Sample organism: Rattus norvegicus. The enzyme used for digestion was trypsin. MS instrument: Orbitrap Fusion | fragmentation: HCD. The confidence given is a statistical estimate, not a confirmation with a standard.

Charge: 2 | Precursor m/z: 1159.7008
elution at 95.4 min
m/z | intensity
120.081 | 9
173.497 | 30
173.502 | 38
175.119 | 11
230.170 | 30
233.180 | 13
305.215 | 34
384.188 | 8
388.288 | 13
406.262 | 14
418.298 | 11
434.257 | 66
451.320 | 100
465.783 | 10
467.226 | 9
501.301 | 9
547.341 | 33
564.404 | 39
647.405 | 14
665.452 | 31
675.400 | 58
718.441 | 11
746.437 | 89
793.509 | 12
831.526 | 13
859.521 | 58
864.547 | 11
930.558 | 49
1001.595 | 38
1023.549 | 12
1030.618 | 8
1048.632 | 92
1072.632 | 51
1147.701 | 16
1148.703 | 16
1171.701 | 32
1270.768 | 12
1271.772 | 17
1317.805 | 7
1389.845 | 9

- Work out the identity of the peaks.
  y1 +K(tmtpro) (451.320); y2 +L (564.404); y3 +T (665.452); y4 +Q (793.509); y5 +A (864.547); y7 +PS (1048.632); y8 +V (1147.701); y10 +AV (1317.805); b1 +(tmtpro)-E (434.257); b2 +L (547.341); b3 +Q (675.400); b4 +A (746.437); b5 +L (859.521); b6 +A (930.558); b7 +A (1001.595); b8 +A (1072.632); b9 +V (1171.701); b10 +V (1270.768); y7-18 (1030.618); a1 (406.262); a3 (647.405); a4 (718.441); a5 (831.526); PSAQ internal (384.188); tag ion (305.215); y8 13C (1148.703); b10 13C (1271.772)

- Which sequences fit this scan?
  (tmtpro)-ELQALAAAVVPSAQTLK(tmtpro) (0.99)

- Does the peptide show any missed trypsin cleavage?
  Missed sites: 0.